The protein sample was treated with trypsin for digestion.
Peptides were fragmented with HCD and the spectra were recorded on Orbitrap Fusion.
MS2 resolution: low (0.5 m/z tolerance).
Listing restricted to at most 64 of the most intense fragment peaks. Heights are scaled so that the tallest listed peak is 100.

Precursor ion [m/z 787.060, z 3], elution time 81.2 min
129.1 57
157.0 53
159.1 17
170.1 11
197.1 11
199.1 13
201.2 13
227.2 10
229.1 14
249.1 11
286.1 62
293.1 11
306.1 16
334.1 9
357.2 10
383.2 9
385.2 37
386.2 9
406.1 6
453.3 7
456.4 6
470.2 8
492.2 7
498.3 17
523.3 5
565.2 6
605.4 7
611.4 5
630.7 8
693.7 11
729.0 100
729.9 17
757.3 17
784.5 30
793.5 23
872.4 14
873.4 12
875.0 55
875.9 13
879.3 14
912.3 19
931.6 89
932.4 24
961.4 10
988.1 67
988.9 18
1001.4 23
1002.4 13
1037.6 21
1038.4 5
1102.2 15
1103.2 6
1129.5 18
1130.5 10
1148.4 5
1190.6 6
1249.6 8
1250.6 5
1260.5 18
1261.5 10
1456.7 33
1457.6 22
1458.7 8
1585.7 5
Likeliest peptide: GVEVIIYEPVMKEDSFFNSR
Probability correct: 99%
PTMs: none
Bonds covered: 13 of 19
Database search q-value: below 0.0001
Measured neutral mass: 2358.158 Da
Residues whose order the peaks leave open: G1-V2, P9-V10, S15-F16, F17-R20
Matched peaks: y12^2+ = 729.0; y15^2+ = 931.6; y16^2+ = 988.1; b3 = 286.1; a2 = 129.1; y14^2+ = 875.0; b2 = 157.0; b4 = 385.2; y12 = 1456.7; y13-H2O^2+ = 784.5; y8 = 1001.4; y12 M+1 = 1457.6; y17^2+ = 1037.6; y10 = 1260.5; y9 = 1129.5; y6 = 757.3; b5 = 498.3; b6^2+ = 306.1; y18^2+ = 1102.2; y7 = 872.4; y8 M+1 = 1002.4; a4 = 357.2; y9 M+1 = 1130.5; y10 M+1 = 1261.5; b4 M+1 = 386.2; y10^2+ = 630.7; a5 = 470.2; y9^2+ = 565.2; y4 = 523.3; b6 = 611.4; y13 = 1585.7